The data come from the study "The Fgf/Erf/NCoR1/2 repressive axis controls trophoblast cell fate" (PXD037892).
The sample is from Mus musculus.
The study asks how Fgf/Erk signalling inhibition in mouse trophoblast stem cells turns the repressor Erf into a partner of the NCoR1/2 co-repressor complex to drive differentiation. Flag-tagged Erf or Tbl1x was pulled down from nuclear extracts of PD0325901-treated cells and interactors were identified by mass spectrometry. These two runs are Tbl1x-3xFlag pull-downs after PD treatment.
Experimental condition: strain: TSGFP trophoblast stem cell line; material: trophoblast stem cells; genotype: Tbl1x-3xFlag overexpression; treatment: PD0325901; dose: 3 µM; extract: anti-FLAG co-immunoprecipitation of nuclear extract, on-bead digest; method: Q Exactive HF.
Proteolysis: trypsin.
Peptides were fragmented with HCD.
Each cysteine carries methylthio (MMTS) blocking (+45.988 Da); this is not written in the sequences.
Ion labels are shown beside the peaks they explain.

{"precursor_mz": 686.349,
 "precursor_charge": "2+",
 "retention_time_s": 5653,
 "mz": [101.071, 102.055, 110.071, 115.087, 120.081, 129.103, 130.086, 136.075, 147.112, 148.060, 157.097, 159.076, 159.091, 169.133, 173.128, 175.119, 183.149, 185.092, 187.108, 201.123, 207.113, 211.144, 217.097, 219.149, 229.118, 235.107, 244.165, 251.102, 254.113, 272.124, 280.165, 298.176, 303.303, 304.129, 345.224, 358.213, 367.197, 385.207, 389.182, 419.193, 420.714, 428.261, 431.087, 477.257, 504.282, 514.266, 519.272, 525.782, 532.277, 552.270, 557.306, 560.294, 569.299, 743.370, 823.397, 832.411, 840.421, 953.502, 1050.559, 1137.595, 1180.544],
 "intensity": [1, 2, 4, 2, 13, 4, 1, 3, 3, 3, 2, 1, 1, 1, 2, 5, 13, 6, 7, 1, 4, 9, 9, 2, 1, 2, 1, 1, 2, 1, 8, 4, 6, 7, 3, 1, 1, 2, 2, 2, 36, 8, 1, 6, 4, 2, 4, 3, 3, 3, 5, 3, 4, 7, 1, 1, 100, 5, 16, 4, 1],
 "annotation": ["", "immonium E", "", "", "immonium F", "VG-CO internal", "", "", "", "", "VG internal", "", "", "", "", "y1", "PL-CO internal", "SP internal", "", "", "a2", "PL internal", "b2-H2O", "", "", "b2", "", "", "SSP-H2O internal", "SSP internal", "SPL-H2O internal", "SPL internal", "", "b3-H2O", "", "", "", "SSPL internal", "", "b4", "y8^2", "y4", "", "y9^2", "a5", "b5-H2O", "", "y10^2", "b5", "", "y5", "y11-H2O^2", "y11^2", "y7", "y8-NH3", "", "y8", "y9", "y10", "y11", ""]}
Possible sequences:
1. FSSPLPGEEPVGR (99%)
PTMs: none
Elemental formula: C61H94N16O20
Calculated monoisotopic mass: 1370.6830 Da
Matched intensity: 84%
Bonds covered: 8 of 12
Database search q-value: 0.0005
Organism: Mus musculus